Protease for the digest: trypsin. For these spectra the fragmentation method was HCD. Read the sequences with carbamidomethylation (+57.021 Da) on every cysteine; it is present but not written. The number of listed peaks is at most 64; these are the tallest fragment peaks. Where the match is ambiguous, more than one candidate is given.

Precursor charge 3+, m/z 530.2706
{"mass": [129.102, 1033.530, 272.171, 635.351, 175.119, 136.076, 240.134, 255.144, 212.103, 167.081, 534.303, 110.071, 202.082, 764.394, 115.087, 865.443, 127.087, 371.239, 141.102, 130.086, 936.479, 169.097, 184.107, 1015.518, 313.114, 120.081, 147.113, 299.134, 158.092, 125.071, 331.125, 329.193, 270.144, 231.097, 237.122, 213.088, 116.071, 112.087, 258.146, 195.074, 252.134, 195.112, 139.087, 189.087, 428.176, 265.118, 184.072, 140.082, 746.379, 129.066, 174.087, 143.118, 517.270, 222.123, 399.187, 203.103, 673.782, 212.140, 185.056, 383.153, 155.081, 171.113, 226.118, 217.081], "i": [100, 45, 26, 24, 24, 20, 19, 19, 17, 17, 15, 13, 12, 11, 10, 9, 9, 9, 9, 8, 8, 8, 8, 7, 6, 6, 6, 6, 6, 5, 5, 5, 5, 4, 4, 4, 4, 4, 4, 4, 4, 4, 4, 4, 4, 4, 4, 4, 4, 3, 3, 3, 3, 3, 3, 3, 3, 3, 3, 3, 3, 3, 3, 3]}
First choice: PNSEKPATETYVPR, very high
Chemical formula: C69H109N19O24
Mass error: +0.4 ppm
Intensity explained: 63%
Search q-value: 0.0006
Measured neutral mass: 1587.790 Da
Cleavage: one end was not made by the enzyme
Order not fixed by the main ion series: none
Matched peaks:
- 1033.530: y9
- 272.171: y2
- 635.351: y5
- 175.119: y1
- 136.076: imm(Y)
- 240.134: EK-H2O internal
- 255.144: y2-NH3
- 212.103: b2
- 534.303: y4
- 202.082: NS internal
- 764.394: y6
- 865.443: y7
- 371.239: y3
- 141.102: PA-CO internal
- 936.479: y8
- 169.097: PA internal
- 184.107: a2
- 1015.518: y9-H2O
- 313.114: NSE-H2O internal
- 299.134: b3
- 158.092: y1-NH3
- 331.125: NSE internal
- 270.144: PAT internal
- 231.097: TE internal
- 237.122: TY-CO internal
- 213.088: TE-H2O internal
- 112.087: imm(R-NH3)
- 258.146: EK internal
- 195.074: b2-NH3
- 252.134: PAT-H2O internal
- 189.087: SE-CO internal
- 428.176: b4
- 265.118: TY internal
- 184.072: NS-H2O internal
- 746.379: y13^2
- 174.087: NS-CO internal
- 517.270: y9^2
- 399.187: PATE internal
- 203.103: TE-CO internal
- 217.081: SE internal